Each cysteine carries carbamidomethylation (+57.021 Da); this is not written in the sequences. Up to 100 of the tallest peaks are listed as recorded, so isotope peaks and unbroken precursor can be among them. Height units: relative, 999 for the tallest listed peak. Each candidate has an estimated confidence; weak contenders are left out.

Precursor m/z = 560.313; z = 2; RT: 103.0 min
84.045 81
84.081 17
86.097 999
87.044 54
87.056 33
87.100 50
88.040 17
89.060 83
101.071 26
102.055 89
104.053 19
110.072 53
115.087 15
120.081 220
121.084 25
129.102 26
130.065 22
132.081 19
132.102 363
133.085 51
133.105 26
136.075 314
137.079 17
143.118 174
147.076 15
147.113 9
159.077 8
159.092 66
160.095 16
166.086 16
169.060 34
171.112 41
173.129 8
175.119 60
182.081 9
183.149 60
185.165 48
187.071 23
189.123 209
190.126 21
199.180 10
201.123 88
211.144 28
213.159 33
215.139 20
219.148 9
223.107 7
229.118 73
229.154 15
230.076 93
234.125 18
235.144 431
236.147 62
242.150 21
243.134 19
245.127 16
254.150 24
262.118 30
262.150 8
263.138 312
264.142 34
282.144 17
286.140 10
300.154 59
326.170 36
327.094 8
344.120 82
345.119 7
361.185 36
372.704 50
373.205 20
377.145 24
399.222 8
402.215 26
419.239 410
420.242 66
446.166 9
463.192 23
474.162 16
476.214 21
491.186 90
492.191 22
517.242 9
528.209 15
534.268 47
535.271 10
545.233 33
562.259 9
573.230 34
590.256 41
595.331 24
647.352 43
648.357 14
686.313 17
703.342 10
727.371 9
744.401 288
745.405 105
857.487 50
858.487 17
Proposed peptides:
* YVIPLDPFR - 99%
Elemental formula: C55H82N12O13; Matched intensity: 62%; Cleavages seen: 6 of 8; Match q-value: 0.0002; From protein: Retinoid isomerohydrolase (rpe65a, Q6PBW5); Species: Danio rerio; Observed mass: 1118.611 Da
Peak assignments: 86.097 = immonium L/I, 235.144 = a2, 419.239 = y3, 136.075 = immonium Y, 263.138 = b2, 744.401 = y6, 120.081 = immonium F, 745.405 = y6 13C, 201.123 = internal LD-CO, 229.118 = internal LD, 420.242 = y3 13C, 236.147 = a2 13C, 175.119 = y1, 183.149 = internal IP-CO, 857.487 = y7, 87.100 = immonium L/I 13C, 372.704 = y6^2+, 185.165 = internal VI-CO, 534.268 = y4, 647.352 = y5, 326.170 = internal PLD, 264.142 = b2 13C, 213.159 = internal VI, 211.144 = internal IP, 402.215 = y3-NH3, 121.084 = immonium F 13C, 373.205 = y6^2+ 13C, 137.079 = immonium Y 13C, 88.040 = immonium D, 858.487 = y7 13C, 245.127 = b2-H2O, 648.357 = y5 13C, 535.271 = y4 13C, 727.371 = y6-NH3, 517.242 = y4-NH3

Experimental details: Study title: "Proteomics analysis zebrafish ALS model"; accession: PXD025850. In terms of species, the sample is from Danio rerio. The protease used was trypsin. For these measurements the instrument was Q Exactive.